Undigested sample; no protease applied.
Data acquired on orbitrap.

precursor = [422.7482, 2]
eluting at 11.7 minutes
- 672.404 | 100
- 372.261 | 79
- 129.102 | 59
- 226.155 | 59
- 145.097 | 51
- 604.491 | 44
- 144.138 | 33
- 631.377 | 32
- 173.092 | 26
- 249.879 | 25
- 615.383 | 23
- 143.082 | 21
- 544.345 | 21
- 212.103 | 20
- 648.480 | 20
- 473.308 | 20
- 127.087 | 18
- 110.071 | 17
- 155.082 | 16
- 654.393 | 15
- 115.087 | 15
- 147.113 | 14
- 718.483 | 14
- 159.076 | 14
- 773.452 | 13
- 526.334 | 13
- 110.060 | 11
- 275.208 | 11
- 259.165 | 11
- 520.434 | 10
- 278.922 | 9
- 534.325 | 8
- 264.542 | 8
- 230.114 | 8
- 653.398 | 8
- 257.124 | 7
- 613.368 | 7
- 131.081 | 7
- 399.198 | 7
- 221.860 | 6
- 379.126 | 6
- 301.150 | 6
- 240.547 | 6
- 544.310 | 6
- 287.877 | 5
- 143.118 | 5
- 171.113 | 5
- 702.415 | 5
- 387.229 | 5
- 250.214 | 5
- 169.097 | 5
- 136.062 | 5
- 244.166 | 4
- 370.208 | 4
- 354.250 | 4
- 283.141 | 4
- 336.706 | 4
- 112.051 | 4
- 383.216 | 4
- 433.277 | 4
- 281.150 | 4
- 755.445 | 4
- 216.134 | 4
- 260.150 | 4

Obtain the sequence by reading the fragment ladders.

The precursor has m/z 422.7482 and charge 2+, which gives a neutral mass of 843.482 Da.

y series, read from the C-terminus, starting from water plus a proton (19.018):
y1 147.113: +128.095 = K
y2 275.208: +128.095 = K
y3 372.261: +97.053 = P
y4 473.308: +101.047 = T
y5 544.345: +71.037 = A
y6 615.383: +71.038 = A
y7 672.404: +57.021 = G
y8 773.452: +101.048 = T
Step from the final y ion to the whole peptide (MH+): 71.04 = A

b series | from N-terminus | start H+ (1.007):
b2 173.092: +172.085 = a gap (could be A + T, in either order)
b3 230.114: +57.022 = G
b4 301.150: +71.036 = A

ATGAATPKK, calculated mass 843.481 Da, is the peptide that was matched.

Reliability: firm, 99%
Explained peaks: 147.113 [y1] | 275.208 [y2] | 372.261 [y3] | 473.308 [y4] | 544.345 [y5] | 615.383 [y6] | 672.404 [y7] | 336.706 [y7++] | 773.452 [y8] | 387.229 [y8++] | 173.092 [b2] | 230.114 [b3] | 301.150 [b4] | 129.102 [y1-H2O] | 354.250 [y3-H2O] | 526.334 [y5-H2O] | 654.393 [y7-H2O] | 755.445 [y8-H2O] | 155.082 [b2-H2O] | 212.103 [b3-H2O] | 283.141 [b4-H2O] | 145.097 [a2] | 115.087 [internal AA-CO] | 131.081 [internal TG-CO] | 143.082 [internal AA] | 159.076 [internal TG] | 226.155 [internal PK]